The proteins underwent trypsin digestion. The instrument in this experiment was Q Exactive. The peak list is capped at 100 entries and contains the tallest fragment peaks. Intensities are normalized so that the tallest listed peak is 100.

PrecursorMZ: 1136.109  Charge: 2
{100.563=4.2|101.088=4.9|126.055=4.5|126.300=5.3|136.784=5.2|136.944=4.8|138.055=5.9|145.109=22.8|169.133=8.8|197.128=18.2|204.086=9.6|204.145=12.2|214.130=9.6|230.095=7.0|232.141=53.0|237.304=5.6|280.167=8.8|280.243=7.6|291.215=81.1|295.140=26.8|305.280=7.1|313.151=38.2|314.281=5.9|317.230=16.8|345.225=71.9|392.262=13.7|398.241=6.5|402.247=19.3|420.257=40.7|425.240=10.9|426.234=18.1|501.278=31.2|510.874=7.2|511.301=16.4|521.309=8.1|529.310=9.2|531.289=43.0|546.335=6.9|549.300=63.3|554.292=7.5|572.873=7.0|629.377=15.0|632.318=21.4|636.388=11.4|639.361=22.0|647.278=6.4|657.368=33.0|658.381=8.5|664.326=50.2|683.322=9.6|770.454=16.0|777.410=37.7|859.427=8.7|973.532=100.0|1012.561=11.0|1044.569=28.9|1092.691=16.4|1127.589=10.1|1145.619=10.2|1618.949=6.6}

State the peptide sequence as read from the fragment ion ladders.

The precursor ion (m/z 1136.109, charge 2+) has a neutral mass of 2270.203 Da.

y series read C-terminus first; origin at water plus a proton (19.018):
y1 291.215: +272.197 = K(+144.10)
y2 420.257: +129.042 = E
y3 549.300: +129.043 = E
y4 664.326: +115.026 = D
y5 777.410: +113.084 = L/I
y7 973.532: +196.122 = a gap (could be P + V, in either order)
y8 1044.569: +71.037 = A
y9 1145.619: +101.050 = T
Interval from the last y ion to the full peptide (MH+): 1125.59 = an unread stretch

b ions: N-terminus first, starting mass one proton (1.007):
b1 232.141: +231.134 = S with the terminal +144.10
b2 345.225: +113.084 = L/I
b4 529.310: +184.085 = a gap (could be P + S, in either order)
b5 657.368: +128.058 = Q
b6 770.454: +113.086 = L/I
b8 1012.561: +242.107 = a gap (could be E + L/I, or N + Q, in either order)

Across the two ladders, b 1012.561 to the complement of y 1145.619: 114.04 = N

What the steps support is (+144.10)-SL(184.085 Da)QL(242.107 Da)NTA(196.122 Da)LDEEK(+144.10); they leave the rest open. L stands for leucine or isoleucine, which have the same mass.

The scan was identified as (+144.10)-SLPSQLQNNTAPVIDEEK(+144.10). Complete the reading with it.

PS accounts for the 184.085 gap (calc. 184.085).
QN accounts for the 242.107 gap (calc. 242.102).
PV accounts for the 196.122 gap (calc. 196.121).
Peptide mass: 2270.200 Da (calculated).

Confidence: 99%
Ion assignments:
145.109  intact tag
169.133  PV-CO internal
197.128  PV internal
204.145  a1
232.141  b1
291.215  y1
295.140  PSQ-H2O internal
313.151  PSQ internal
317.230  a2
345.225  b2
402.247  y2-H2O
420.257  y2
425.240  PVID internal
426.234  LPSQ internal
511.301  b4-H2O
529.310  b4
531.289  y3-H2O
549.300  y3
554.292  PSQLQ internal
629.377  a5
639.361  b5-H2O
657.368  b5
664.326  y4
683.322  PVIDEE internal
770.454  b6
777.410  y5
973.532  y7
1012.561  b8
1044.569  y8
1127.589  precursor-NH3(2+)
1145.619  y9